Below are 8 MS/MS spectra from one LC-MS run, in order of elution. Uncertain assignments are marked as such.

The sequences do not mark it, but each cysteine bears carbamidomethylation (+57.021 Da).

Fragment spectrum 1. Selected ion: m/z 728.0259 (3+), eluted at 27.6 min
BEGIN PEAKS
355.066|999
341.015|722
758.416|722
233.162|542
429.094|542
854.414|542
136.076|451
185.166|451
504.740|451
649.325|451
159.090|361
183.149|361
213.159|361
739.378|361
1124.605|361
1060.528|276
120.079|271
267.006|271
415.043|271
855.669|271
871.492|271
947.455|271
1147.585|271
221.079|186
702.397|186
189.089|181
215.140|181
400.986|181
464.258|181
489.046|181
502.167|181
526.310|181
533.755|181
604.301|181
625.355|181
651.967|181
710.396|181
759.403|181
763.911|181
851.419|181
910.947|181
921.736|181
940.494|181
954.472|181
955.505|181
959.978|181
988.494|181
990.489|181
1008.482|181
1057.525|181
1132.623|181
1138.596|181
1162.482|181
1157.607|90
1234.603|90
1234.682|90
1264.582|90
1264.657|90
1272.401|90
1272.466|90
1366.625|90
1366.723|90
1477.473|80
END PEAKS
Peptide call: FLGEGKWELNPGDGAFYGPK
Est. probability: 0.90
Elemental formula: C103H144N24O29 | Calculated monoisotopic mass: 2181.0531 Da | Error: +1.3 ppm | Share of listed intensity explained: 24% | Cleavages seen: 6 of 19 | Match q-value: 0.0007
Fragment matches:
BEGIN PEAKS
355.066|999 "unassigned"
341.015|722 "unassigned"
758.416|722 "unassigned"
233.162|542 "a2"
429.094|542 "unassigned"
854.414|542 "y8"
136.076|451 "immonium Y"
185.166|451 "unassigned"
504.740|451 "y10++"
649.325|451 "unassigned"
159.090|361 "immonium W"
183.149|361 "unassigned"
213.159|361 "unassigned"
739.378|361 "y7"
1124.605|361 "unassigned"
1060.528|276 "b9"
120.079|271 "immonium F"
267.006|271 "unassigned"
415.043|271 "unassigned"
855.669|271 "unassigned"
871.492|271 "unassigned"
947.455|271 "b8"
1147.585|271 "unassigned"
221.079|186 "unassigned"
702.397|186 "unassigned"
189.089|181 "unassigned"
215.140|181 "unassigned"
400.986|181 "unassigned"
464.258|181 "y4"
489.046|181 "unassigned"
502.167|181 "unassigned"
526.310|181 "unassigned"
533.755|181 "unassigned"
604.301|181 "unassigned"
625.355|181 "unassigned"
651.967|181 "unassigned"
710.396|181 "unassigned"
759.403|181 "unassigned"
763.911|181 "unassigned"
851.419|181 "unassigned"
910.947|181 "unassigned"
921.736|181 "unassigned"
940.494|181 "unassigned"
954.472|181 "unassigned"
955.505|181 "unassigned"
959.978|181 "unassigned"
988.494|181 "unassigned"
990.489|181 "unassigned"
1008.482|181 "y10"
1057.525|181 "unassigned"
1132.623|181 "unassigned"
1138.596|181 "unassigned"
1162.482|181 "unassigned"
1157.607|90 "unassigned"
1234.603|90 "unassigned"
1234.682|90 "unassigned"
1264.582|90 "unassigned"
1264.657|90 "unassigned"
1272.401|90 "unassigned"
1272.466|90 "unassigned"
1366.625|90 "unassigned"
1366.723|90 "unassigned"
1477.473|80 "unassigned"
END PEAKS

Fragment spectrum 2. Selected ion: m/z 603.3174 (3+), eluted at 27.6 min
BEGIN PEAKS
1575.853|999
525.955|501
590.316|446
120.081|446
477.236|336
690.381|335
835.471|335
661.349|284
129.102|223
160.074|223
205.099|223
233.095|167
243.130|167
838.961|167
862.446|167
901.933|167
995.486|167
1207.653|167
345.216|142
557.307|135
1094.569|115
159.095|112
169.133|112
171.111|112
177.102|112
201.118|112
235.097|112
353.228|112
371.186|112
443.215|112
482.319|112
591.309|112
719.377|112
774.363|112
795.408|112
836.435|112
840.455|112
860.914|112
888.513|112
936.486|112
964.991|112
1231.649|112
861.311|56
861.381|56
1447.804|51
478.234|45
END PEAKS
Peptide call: MTPVTALVCNFTKPTK
Est. probability: 0.99
Elemental formula: C80H134N20O23S2 | Calculated monoisotopic mass: 1806.9372 Da | Error: -3.8 ppm | Share of listed intensity explained: 47% | Cleavages seen: 8 of 15 | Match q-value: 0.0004
Fragment matches:
BEGIN PEAKS
1575.853|999 "y14"
525.955|501 "y14+++"
590.316|446 "unassigned"
120.081|446 "immonium F"
477.236|336 "unassigned"
690.381|335 "y12++"
835.471|335 "y7"
661.349|284 "unassigned"
129.102|223 "y1-H2O"
160.074|223 "unassigned"
205.099|223 "a2"
233.095|167 "b2"
243.130|167 "unassigned"
838.961|167 "y15++"
862.446|167 "unassigned"
901.933|167 "unassigned"
995.486|167 "y8"
1207.653|167 "y10"
345.216|142 "y3"
557.307|135 "unassigned"
1094.569|115 "y9"
159.095|112 "unassigned"
169.133|112 "unassigned"
171.111|112 "unassigned"
177.102|112 "unassigned"
201.118|112 "unassigned"
235.097|112 "unassigned"
353.228|112 "unassigned"
371.186|112 "unassigned"
443.215|112 "unassigned"
482.319|112 "unassigned"
591.309|112 "unassigned"
719.377|112 "unassigned"
774.363|112 "unassigned"
795.408|112 "unassigned"
836.435|112 "unassigned"
840.455|112 "unassigned"
860.914|112 "unassigned"
888.513|112 "unassigned"
936.486|112 "unassigned"
964.991|112 "unassigned"
1231.649|112 "unassigned"
861.311|56 "unassigned"
861.381|56 "unassigned"
1447.804|51 "unassigned"
478.234|45 "unassigned"
END PEAKS

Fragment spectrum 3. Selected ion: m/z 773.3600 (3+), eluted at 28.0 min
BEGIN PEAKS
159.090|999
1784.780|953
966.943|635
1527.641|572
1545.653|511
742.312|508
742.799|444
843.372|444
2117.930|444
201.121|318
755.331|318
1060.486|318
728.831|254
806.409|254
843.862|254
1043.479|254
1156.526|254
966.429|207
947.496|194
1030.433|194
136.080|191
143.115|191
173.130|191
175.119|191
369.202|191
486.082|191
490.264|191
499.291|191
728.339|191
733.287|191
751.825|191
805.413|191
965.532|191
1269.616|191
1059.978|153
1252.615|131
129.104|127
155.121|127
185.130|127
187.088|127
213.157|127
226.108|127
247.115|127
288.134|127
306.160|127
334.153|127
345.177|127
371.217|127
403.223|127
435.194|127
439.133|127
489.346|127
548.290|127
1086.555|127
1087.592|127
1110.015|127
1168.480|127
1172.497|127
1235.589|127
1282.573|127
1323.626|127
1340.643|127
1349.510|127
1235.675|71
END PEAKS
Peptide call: VTWFVDDDALNDCYDITKK
Est. probability: 0.99
Elemental formula: C103H152N24O35S | Calculated monoisotopic mass: 2317.0573 Da | Error: +0.4 ppm | Share of listed intensity explained: 32% | Cleavages seen: 10 of 18 | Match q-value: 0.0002
Fragment matches:
BEGIN PEAKS
159.090|999 "immonium W"
1784.780|953 "y15"
966.943|635 "unassigned"
1527.641|572 "unassigned"
1545.653|511 "unassigned"
742.312|508 "unassigned"
742.799|444 "unassigned"
843.372|444 "y14++"
2117.930|444 "y17"
201.121|318 "b2"
755.331|318 "unassigned"
1060.486|318 "unassigned"
728.831|254 "unassigned"
806.409|254 "unassigned"
843.862|254 "unassigned"
1043.479|254 "unassigned"
1156.526|254 "y9"
966.429|207 "y16++"
947.496|194 "unassigned"
1030.433|194 "unassigned"
136.080|191 "unassigned"
143.115|191 "unassigned"
173.130|191 "a2"
175.119|191 "unassigned"
369.202|191 "unassigned"
486.082|191 "unassigned"
490.264|191 "unassigned"
499.291|191 "unassigned"
728.339|191 "y12++"
733.287|191 "unassigned"
751.825|191 "unassigned"
805.413|191 "unassigned"
965.532|191 "unassigned"
1269.616|191 "y10"
1059.978|153 "unassigned"
1252.615|131 "unassigned"
129.104|127 "unassigned"
155.121|127 "unassigned"
185.130|127 "unassigned"
187.088|127 "unassigned"
213.157|127 "unassigned"
226.108|127 "unassigned"
247.115|127 "unassigned"
288.134|127 "unassigned"
306.160|127 "unassigned"
334.153|127 "unassigned"
345.177|127 "unassigned"
371.217|127 "unassigned"
403.223|127 "unassigned"
435.194|127 "unassigned"
439.133|127 "unassigned"
489.346|127 "y4"
548.290|127 "unassigned"
1086.555|127 "unassigned"
1087.592|127 "unassigned"
1110.015|127 "y18++"
1168.480|127 "unassigned"
1172.497|127 "unassigned"
1235.589|127 "unassigned"
1282.573|127 "unassigned"
1323.626|127 "y11-NH3"
1340.643|127 "y11"
1349.510|127 "unassigned"
1235.675|71 "unassigned"
END PEAKS

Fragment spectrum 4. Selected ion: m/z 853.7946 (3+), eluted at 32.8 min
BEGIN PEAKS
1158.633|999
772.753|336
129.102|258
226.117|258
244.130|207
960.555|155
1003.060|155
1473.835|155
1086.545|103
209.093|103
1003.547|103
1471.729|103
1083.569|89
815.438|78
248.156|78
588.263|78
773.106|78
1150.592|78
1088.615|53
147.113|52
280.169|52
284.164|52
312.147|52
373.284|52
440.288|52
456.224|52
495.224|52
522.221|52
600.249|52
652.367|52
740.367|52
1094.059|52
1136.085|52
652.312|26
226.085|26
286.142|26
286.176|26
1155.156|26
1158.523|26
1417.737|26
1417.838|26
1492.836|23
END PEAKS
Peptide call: DKPDVDGFLVGGASLKPEFVDIIK
Est. probability: 0.90
Elemental formula: C118H187N27O36 | Calculated monoisotopic mass: 2558.3632 Da | Error: -0.5 ppm | Share of listed intensity explained: 68% | Cleavages seen: 8 of 23 | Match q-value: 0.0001
Fragment matches:
BEGIN PEAKS
1158.633|999 "y22++"
772.753|336 "y22+++"
129.102|258 "y1-H2O"
226.117|258 "b2-H2O"
244.130|207 "b2"
960.555|155 "y8"
1003.060|155 "y19++"
1473.835|155 "y14"
1086.545|103 "b10"
209.093|103 "unassigned"
1003.547|103 "unassigned"
1471.729|103 "b15"
1083.569|89 "unassigned"
815.438|78 "unassigned"
248.156|78 "unassigned"
588.263|78 "unassigned"
773.106|78 "unassigned"
1150.592|78 "b22++"
1088.615|53 "y9"
147.113|52 "y1"
280.169|52 "unassigned"
284.164|52 "unassigned"
312.147|52 "unassigned"
373.284|52 "y3"
440.288|52 "unassigned"
456.224|52 "unassigned"
495.224|52 "unassigned"
522.221|52 "unassigned"
600.249|52 "unassigned"
652.367|52 "unassigned"
740.367|52 "unassigned"
1094.059|52 "b21++"
1136.085|52 "unassigned"
652.312|26 "unassigned"
226.085|26 "unassigned"
286.142|26 "unassigned"
286.176|26 "unassigned"
1155.156|26 "unassigned"
1158.523|26 "unassigned"
1417.737|26 "unassigned"
1417.838|26 "unassigned"
1492.836|23 "unassigned"
END PEAKS

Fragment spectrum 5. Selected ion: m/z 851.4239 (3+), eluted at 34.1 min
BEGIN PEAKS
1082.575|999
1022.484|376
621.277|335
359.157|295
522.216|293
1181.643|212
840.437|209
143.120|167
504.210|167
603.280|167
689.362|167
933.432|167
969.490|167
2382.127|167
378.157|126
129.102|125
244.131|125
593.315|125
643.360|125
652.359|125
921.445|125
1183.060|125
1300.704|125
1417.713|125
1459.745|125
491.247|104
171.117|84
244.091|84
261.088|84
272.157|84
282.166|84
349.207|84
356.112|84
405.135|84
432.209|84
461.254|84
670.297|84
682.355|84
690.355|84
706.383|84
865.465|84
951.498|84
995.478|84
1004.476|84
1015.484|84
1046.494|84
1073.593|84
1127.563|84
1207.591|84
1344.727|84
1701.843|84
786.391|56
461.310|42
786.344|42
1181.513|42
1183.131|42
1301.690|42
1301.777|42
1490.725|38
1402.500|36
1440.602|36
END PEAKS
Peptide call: AVEEDLEFLKENITTMEVNTAR
Est. probability: 0.90
Elemental formula: C109H178N28O40S | Calculated monoisotopic mass: 2551.2476 Da | Error: +0.9 ppm | Share of listed intensity explained: 21% | Cleavages seen: 8 of 21 | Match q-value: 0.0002
Fragment matches:
BEGIN PEAKS
1082.575|999 "unassigned"
1022.484|376 "y9"
621.277|335 "unassigned"
359.157|295 "unassigned"
522.216|293 "unassigned"
1181.643|212 "unassigned"
840.437|209 "unassigned"
143.120|167 "a2"
504.210|167 "unassigned"
603.280|167 "unassigned"
689.362|167 "y6"
933.432|167 "b8"
969.490|167 "unassigned"
2382.127|167 "y20"
378.157|126 "unassigned"
129.102|125 "unassigned"
244.131|125 "unassigned"
593.315|125 "unassigned"
643.360|125 "unassigned"
652.359|125 "unassigned"
921.445|125 "y8"
1183.060|125 "y20-NH3++"
1300.704|125 "unassigned"
1417.713|125 "unassigned"
1459.745|125 "unassigned"
491.247|104 "unassigned"
171.117|84 "unassigned"
244.091|84 "unassigned"
261.088|84 "unassigned"
272.157|84 "a3"
282.166|84 "unassigned"
349.207|84 "unassigned"
356.112|84 "unassigned"
405.135|84 "unassigned"
432.209|84 "unassigned"
461.254|84 "y4"
670.297|84 "unassigned"
682.355|84 "unassigned"
690.355|84 "unassigned"
706.383|84 "unassigned"
865.465|84 "unassigned"
951.498|84 "unassigned"
995.478|84 "unassigned"
1004.476|84 "y9-H2O"
1015.484|84 "unassigned"
1046.494|84 "b9"
1073.593|84 "unassigned"
1127.563|84 "unassigned"
1207.591|84 "unassigned"
1344.727|84 "unassigned"
1701.843|84 "unassigned"
786.391|56 "unassigned"
461.310|42 "unassigned"
786.344|42 "b7"
1181.513|42 "unassigned"
1183.131|42 "unassigned"
1301.690|42 "unassigned"
1301.777|42 "unassigned"
1490.725|38 "unassigned"
1402.500|36 "unassigned"
1440.602|36 "unassigned"
END PEAKS

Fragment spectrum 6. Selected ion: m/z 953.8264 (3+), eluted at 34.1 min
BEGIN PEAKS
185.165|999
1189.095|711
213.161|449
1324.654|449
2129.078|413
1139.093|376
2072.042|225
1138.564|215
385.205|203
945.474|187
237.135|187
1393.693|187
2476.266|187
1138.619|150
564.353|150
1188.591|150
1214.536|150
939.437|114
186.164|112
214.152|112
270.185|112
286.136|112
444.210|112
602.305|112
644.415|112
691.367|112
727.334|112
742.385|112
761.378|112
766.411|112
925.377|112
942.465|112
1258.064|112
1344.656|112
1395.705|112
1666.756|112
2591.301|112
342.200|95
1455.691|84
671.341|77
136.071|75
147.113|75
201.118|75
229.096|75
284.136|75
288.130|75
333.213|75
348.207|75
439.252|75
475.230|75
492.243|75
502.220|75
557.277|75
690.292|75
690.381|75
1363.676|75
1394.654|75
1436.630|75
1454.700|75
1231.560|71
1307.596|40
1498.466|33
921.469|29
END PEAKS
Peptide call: VIGDVTFGPMLAHKAEEEGIAAAEYIK
Est. probability: 0.60
Not ruled out: other, 0.40
Fragment matches:
BEGIN PEAKS
185.165|999 "a2"
1189.095|711 "unassigned"
213.161|449 "b2"
1324.654|449 "unassigned"
2129.078|413 "unassigned"
1139.093|376 "unassigned"
2072.042|225 "unassigned"
1138.564|215 "unassigned"
385.205|203 "b4"
945.474|187 "unassigned"
237.135|187 "unassigned"
1393.693|187 "y13"
2476.266|187 "unassigned"
1138.619|150 "unassigned"
564.353|150 "unassigned"
1188.591|150 "y22++"
1214.536|150 "unassigned"
939.437|114 "unassigned"
186.164|112 "unassigned"
214.152|112 "unassigned"
270.185|112 "b3"
286.136|112 "unassigned"
444.210|112 "unassigned"
602.305|112 "unassigned"
644.415|112 "unassigned"
691.367|112 "unassigned"
727.334|112 "unassigned"
742.385|112 "unassigned"
761.378|112 "unassigned"
766.411|112 "unassigned"
925.377|112 "unassigned"
942.465|112 "unassigned"
1258.064|112 "unassigned"
1344.656|112 "unassigned"
1395.705|112 "unassigned"
1666.756|112 "unassigned"
2591.301|112 "unassigned"
342.200|95 "unassigned"
1455.691|84 "unassigned"
671.341|77 "unassigned"
136.071|75 "unassigned"
147.113|75 "y1"
201.118|75 "unassigned"
229.096|75 "unassigned"
284.136|75 "unassigned"
288.130|75 "unassigned"
333.213|75 "unassigned"
348.207|75 "unassigned"
439.252|75 "unassigned"
475.230|75 "unassigned"
492.243|75 "unassigned"
502.220|75 "unassigned"
557.277|75 "unassigned"
690.292|75 "unassigned"
690.381|75 "unassigned"
1363.676|75 "unassigned"
1394.654|75 "unassigned"
1436.630|75 "unassigned"
1454.700|75 "unassigned"
1231.560|71 "unassigned"
1307.596|40 "unassigned"
1498.466|33 "unassigned"
921.469|29 "unassigned"
END PEAKS

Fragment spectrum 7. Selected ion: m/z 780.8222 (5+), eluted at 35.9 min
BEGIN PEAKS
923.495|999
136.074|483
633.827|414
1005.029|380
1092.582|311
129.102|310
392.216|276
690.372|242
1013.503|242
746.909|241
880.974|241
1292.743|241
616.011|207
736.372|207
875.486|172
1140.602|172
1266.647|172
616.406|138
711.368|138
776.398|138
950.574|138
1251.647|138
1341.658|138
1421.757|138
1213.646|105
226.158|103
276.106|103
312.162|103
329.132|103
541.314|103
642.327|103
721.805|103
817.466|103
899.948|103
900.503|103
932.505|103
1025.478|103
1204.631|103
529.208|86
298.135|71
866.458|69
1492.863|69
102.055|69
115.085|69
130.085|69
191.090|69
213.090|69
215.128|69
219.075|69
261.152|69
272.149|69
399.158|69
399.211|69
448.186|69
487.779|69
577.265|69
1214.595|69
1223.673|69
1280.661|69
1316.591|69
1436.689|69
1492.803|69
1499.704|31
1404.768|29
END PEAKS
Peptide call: IKPAHGQEIEYLLQGTLYPDVIESISFKGPSQTIK
Est. probability: 0.90
Elemental formula: C179H283N43O54 | Calculated monoisotopic mass: 3899.0721 Da | Error: +0.7 ppm | Share of listed intensity explained: 51% | Cleavages seen: 11 of 34 | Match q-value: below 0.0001
Fragment matches:
BEGIN PEAKS
923.495|999 "y17++"
136.074|483 "immonium Y"
633.827|414 "b11++"
1005.029|380 "y18++"
1092.582|311 "unassigned"
129.102|310 "y1-H2O"
392.216|276 "unassigned"
690.372|242 "b12++"
1013.503|242 "unassigned"
746.909|241 "b13++"
880.974|241 "b16-H2O++"
1292.743|241 "y12"
616.011|207 "y17+++"
736.372|207 "unassigned"
875.486|172 "unassigned"
1140.602|172 "y21++"
1266.647|172 "b11"
616.406|138 "unassigned"
711.368|138 "unassigned"
776.398|138 "unassigned"
950.574|138 "unassigned"
1251.647|138 "unassigned"
1341.658|138 "unassigned"
1421.757|138 "y13"
1213.646|105 "unassigned"
226.158|103 "unassigned"
276.106|103 "unassigned"
312.162|103 "unassigned"
329.132|103 "unassigned"
541.314|103 "unassigned"
642.327|103 "unassigned"
721.805|103 "unassigned"
817.466|103 "y15++"
899.948|103 "unassigned"
900.503|103 "unassigned"
932.505|103 "unassigned"
1025.478|103 "unassigned"
1204.631|103 "y22++"
529.208|86 "unassigned"
298.135|71 "unassigned"
866.458|69 "y16-NH3++"
1492.863|69 "unassigned"
102.055|69 "immonium E"
115.085|69 "unassigned"
130.085|69 "y1-NH3"
191.090|69 "unassigned"
213.090|69 "unassigned"
215.128|69 "unassigned"
219.075|69 "unassigned"
261.152|69 "unassigned"
272.149|69 "unassigned"
399.158|69 "unassigned"
399.211|69 "unassigned"
448.186|69 "unassigned"
487.779|69 "b9++"
577.265|69 "unassigned"
1214.595|69 "unassigned"
1223.673|69 "unassigned"
1280.661|69 "unassigned"
1316.591|69 "unassigned"
1436.689|69 "unassigned"
1492.803|69 "b13"
1499.704|31 "unassigned"
1404.768|29 "b25++"
END PEAKS

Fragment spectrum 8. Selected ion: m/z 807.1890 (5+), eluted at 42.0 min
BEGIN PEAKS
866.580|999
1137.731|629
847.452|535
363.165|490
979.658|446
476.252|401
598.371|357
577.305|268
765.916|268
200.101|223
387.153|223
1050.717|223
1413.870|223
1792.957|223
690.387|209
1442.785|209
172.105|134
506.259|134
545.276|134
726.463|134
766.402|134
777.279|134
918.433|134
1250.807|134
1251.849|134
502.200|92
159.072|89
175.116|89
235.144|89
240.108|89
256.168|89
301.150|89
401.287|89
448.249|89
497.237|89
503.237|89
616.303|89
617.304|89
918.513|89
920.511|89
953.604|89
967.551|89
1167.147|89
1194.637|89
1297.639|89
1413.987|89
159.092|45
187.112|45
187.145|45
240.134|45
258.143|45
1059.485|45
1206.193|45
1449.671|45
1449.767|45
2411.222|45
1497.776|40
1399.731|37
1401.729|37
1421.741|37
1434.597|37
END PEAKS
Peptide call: [Acetyl]-SQEFNEIDANTIETNYDNVVYSFDDLNLKPNIVR
Est. probability: 0.90
Elemental formula: C177H267N45O63 | Calculated monoisotopic mass: 4030.9072 Da | Error: +0.3 ppm | Share of listed intensity explained: 24% | Cleavages seen: 9 of 33 | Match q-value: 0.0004
Fragment matches:
BEGIN PEAKS
866.580|999 "unassigned"
1137.731|629 "unassigned"
847.452|535 "y14++"
363.165|490 "unassigned"
979.658|446 "unassigned"
476.252|401 "internal NVVY"
598.371|357 "y5"
577.305|268 "unassigned"
765.916|268 "y13++"
200.101|223 "unassigned"
387.153|223 "b3"
1050.717|223 "unassigned"
1413.870|223 "unassigned"
1792.957|223 "y15"
690.387|209 "unassigned"
1442.785|209 "unassigned"
172.105|134 "unassigned"
506.259|134 "unassigned"
545.276|134 "unassigned"
726.463|134 "y6"
766.402|134 "unassigned"
777.279|134 "unassigned"
918.433|134 "unassigned"
1250.807|134 "unassigned"
1251.849|134 "unassigned"
502.200|92 "unassigned"
159.072|89 "unassigned"
175.116|89 "y1"
235.144|89 "unassigned"
240.108|89 "unassigned"
256.168|89 "unassigned"
301.150|89 "unassigned"
401.287|89 "unassigned"
448.249|89 "unassigned"
497.237|89 "unassigned"
503.237|89 "unassigned"
616.303|89 "unassigned"
617.304|89 "unassigned"
918.513|89 "unassigned"
920.511|89 "unassigned"
953.604|89 "y8"
967.551|89 "unassigned"
1167.147|89 "unassigned"
1194.637|89 "unassigned"
1297.639|89 "unassigned"
1413.987|89 "unassigned"
159.092|45 "unassigned"
187.112|45 "unassigned"
187.145|45 "unassigned"
240.134|45 "unassigned"
258.143|45 "unassigned"
1059.485|45 "unassigned"
1206.193|45 "unassigned"
1449.671|45 "unassigned"
1449.767|45 "unassigned"
2411.222|45 "unassigned"
1497.776|40 "unassigned"
1399.731|37 "unassigned"
1401.729|37 "unassigned"
1421.741|37 "y24++"
1434.597|37 "unassigned"
END PEAKS

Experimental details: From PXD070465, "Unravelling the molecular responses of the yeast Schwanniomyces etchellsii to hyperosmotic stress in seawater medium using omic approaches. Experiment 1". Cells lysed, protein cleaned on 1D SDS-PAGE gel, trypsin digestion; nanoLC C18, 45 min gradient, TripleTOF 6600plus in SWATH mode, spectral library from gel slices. Sample details: organism: Schwanniomyces etchellsii; strain: CECT 11406; material: yeast cells. Protease used: trypsin. The experiment used TripleTOF 6600+ as its mass spectrometer.